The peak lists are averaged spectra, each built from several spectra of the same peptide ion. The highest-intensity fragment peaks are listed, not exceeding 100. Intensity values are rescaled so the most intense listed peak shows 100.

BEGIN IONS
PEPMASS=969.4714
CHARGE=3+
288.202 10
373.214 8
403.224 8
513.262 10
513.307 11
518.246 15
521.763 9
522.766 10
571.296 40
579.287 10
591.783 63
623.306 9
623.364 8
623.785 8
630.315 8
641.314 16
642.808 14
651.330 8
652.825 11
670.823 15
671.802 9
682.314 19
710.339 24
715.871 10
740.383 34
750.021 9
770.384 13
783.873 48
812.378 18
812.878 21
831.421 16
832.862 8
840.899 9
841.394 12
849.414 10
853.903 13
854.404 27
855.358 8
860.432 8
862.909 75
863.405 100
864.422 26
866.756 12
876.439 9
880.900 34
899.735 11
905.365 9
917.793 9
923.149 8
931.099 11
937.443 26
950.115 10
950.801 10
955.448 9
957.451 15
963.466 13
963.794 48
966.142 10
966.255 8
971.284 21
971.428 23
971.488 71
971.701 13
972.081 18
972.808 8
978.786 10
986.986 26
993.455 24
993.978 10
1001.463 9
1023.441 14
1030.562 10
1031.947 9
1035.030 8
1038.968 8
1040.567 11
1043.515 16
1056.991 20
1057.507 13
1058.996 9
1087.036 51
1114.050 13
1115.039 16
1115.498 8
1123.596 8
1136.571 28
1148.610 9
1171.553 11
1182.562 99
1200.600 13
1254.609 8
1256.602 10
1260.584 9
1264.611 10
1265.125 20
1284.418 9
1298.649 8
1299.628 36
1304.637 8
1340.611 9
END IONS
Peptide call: LPGPSLHEPNVYDFGTPYGAIYDDLR, probability 0.98
Elemental formula: C134H192N32O41 | Explained intensity: 41% | Cleavages seen: 12 of 25 | Residues the ladder does not order: L1-E8, P9-N10, P17-A20, I21-Y22, L25-R26
Fragment assignments:
ion	m/z
y2	288.202
y3	403.224
y4	518.246
b10(2+)	521.763
b11(2+)	571.296
y10(2+)	591.783
b12(2+)	652.825
y12(2+)	670.823
b13(2+)	710.339
b14(2+)	783.873
b15(2+)	812.378
b15(2+)+i	812.878
b8	831.421
b16-H2O(2+)	853.903
b16-NH3(2+)	854.404
b16(2+)	862.909
b16(2+)+i	863.405
p-H2O(3+)	963.466
p-NH3(3+)	963.794
b20(2+)	1056.991
b20(2+)+i	1057.507
b11-H2O	1123.596
y10	1182.562
b12	1304.637
y12	1340.611

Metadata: Species: Zea mays. Fragmentation type: CID.